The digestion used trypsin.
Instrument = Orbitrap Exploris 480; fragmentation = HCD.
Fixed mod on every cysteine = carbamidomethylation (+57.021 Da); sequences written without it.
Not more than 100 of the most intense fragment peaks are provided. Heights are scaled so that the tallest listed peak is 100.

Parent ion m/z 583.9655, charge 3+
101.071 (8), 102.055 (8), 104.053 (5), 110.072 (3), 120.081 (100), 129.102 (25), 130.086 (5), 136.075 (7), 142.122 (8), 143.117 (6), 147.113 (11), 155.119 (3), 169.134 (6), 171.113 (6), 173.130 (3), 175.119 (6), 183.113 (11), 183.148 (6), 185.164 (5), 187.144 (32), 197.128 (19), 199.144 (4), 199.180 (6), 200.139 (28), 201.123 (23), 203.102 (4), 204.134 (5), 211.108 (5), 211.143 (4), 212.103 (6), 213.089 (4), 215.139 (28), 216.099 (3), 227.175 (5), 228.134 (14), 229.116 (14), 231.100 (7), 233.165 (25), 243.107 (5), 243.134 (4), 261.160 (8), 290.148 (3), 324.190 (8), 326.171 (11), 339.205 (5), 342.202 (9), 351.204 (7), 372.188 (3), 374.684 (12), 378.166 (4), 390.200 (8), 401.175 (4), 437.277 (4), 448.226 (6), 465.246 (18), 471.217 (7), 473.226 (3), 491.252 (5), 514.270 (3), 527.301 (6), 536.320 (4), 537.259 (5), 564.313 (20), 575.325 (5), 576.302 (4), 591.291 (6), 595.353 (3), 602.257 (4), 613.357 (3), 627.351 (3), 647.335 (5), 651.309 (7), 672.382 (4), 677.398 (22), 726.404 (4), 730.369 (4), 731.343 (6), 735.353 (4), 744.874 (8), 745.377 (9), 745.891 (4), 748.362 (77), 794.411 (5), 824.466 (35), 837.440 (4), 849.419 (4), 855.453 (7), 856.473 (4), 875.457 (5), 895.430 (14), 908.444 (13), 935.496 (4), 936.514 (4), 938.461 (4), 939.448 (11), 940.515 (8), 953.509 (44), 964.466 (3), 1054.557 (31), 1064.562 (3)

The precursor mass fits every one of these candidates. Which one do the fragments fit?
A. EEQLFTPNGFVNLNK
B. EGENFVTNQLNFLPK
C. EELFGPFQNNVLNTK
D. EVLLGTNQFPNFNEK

Which one? D, EVLLGTNQFPNFNEK. Compare the matched b and y ions: 3 for A, 1 for B, 1 for C and 12 for D.

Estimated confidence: almost certain
Explained peaks: 101.071: imm(Q), 102.055: a(1), 120.081: imm(F), 129.102: y(1)-H2O, 130.086: y(1)-NH3, 147.113: y(1), 201.123: a(2), 211.108: b(2)-H2O, 229.116: b(2), 324.190: b(3)-H2O, 342.202: b(3), 372.188: y(3)-H2O, 374.684: y(6)²⁺, 390.200: y(3), 401.175: internal GTNQ, 437.277: b(4)-H2O, 448.226: y(7)²⁺, 537.259: y(4), 595.353: b(6)-H2O, 602.257: internal PNFNE, 613.357: b(6), 651.309: y(5), 731.343: y(6)-NH3, 748.362: y(6), 837.440: b(8)-H2O, 855.453: b(8), 895.430: y(7)
Probably co-isolated: ITEFLVNFGK (2+), giving 204.134: y(2), 215.139: b(2), 351.204: y(3), 465.246: y(4), 491.252: b(4), 564.313: y(5), 677.398: y(6), 824.466: y(7), 953.509: y(8), 1054.557: y(9)